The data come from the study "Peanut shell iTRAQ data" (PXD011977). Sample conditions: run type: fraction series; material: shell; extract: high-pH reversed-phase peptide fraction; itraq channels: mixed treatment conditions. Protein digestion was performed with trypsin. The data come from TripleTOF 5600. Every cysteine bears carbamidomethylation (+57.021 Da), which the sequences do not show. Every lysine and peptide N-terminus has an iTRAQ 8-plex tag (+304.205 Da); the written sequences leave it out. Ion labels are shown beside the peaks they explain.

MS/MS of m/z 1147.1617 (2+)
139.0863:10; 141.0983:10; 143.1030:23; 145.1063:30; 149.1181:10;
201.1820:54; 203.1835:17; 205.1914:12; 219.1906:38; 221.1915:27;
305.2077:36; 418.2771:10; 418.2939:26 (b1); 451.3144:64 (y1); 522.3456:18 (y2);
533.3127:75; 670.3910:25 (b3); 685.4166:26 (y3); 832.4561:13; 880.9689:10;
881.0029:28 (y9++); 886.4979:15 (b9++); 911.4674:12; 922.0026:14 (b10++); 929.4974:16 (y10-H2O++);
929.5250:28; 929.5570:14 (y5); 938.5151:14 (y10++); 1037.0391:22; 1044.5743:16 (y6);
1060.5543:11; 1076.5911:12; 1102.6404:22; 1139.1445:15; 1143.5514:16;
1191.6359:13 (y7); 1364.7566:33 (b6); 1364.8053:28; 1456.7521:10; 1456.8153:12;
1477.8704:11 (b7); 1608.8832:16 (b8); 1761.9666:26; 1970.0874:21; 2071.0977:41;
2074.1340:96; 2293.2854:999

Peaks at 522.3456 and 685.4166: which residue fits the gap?
The spacing of 163.0710 matches tyrosine (Y), whose residue mass is 163.0633.

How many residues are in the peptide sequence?
11 amino acid residues.

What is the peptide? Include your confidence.
IDHKFDLMYAK (almost certain, 99%)

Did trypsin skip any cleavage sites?
1 left uncut: after K4.